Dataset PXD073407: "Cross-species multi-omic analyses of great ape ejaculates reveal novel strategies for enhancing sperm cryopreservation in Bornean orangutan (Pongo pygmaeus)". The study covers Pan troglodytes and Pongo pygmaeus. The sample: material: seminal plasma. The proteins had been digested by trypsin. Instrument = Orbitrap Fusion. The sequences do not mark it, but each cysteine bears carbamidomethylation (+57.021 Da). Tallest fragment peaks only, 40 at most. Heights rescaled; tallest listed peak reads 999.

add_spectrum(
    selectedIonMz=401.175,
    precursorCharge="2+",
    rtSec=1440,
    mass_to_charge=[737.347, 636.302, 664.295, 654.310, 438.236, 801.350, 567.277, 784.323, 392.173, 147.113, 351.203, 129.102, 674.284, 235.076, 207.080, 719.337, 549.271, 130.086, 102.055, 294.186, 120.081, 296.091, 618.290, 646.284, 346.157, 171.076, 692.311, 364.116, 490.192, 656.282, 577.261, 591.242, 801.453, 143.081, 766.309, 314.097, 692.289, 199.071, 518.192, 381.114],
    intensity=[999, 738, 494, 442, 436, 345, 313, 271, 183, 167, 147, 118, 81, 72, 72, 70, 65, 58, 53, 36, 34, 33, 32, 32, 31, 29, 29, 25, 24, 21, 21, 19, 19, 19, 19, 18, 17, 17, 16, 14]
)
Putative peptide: M[+15.9949]SESGFK - 0.99
Molecular formula: C33H52N8O13S | Theoretical neutral mass: 800.3375 Da | Explained intensity: 60% | Cleavages seen: 6 of 6 | Order taken from the database: none
Labelled peaks:
  147.113 y1
  294.186 y2
  351.203 y3
  438.236 y4
  567.277 y5
  654.310 y6
  235.076 b2
  364.116 b3
  129.102 y1-H2O
  130.086 y1-NH3
  549.271 y5-H2O
  636.302 y6-H2O
  171.076 b2-CH4SO
  591.242 b6-CH4SO
  207.080 a2
  392.173 parent-H2O(2+)
  801.350 parent
  102.055 imm. E
  120.081 imm. F